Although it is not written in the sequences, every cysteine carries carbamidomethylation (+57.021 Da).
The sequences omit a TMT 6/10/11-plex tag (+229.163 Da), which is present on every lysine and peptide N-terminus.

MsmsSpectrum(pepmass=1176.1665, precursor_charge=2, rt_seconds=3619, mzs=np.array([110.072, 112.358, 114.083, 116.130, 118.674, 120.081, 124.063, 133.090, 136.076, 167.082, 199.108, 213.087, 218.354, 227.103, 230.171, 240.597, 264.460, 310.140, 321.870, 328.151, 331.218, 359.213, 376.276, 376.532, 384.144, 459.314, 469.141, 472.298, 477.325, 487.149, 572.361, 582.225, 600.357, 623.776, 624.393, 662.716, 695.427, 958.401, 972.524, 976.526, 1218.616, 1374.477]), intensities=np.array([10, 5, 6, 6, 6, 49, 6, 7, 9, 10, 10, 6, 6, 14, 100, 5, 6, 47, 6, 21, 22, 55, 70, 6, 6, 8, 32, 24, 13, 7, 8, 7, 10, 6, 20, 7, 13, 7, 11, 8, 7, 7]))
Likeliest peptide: ELQGSLDSTLAQLAAFTK
Chance of being right: 90%
Formula: C99[13C]8H177N23[15N]2O33; Calculated monoisotopic mass: 2350.3150 Da; Error: +1.5 ppm; Matched intensity: 59%; Bonds covered: 8 of 17; From protein: Golgb1 protein (Golgb1, B2RWW2)
Fragment assignments:
| m/z | ion |
|---|---|
| 376.276 | y1 +K |
| 477.325 | y2 +T |
| 624.393 | y3 +F |
| 695.427 | y4 +A |
| 359.213 | b1 +E |
| 472.298 | b2 +L |
| 600.357 | b3 +Q |
| 972.524 | b7 |
| 459.314 | y2-H2O |
| 331.218 | a1 |
| 572.361 | a3 |
| 120.081 | imm. F |
| 230.171 | cleaved tag |

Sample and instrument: The sample is from Mus musculus. Sample details: strain: C57BL/6 background; material: tibialis anterior muscle; health: mixed: healthy and Duchenne muscular dystrophy models; time: 80 weeks of age; multiplexed genotypes: wild type, mdx, mdx52 (3 mice each); fraction: IEF fraction 30. Enzyme used for proteolysis: trypsin. MS2 spectra: HCD, acquired on Q Exactive.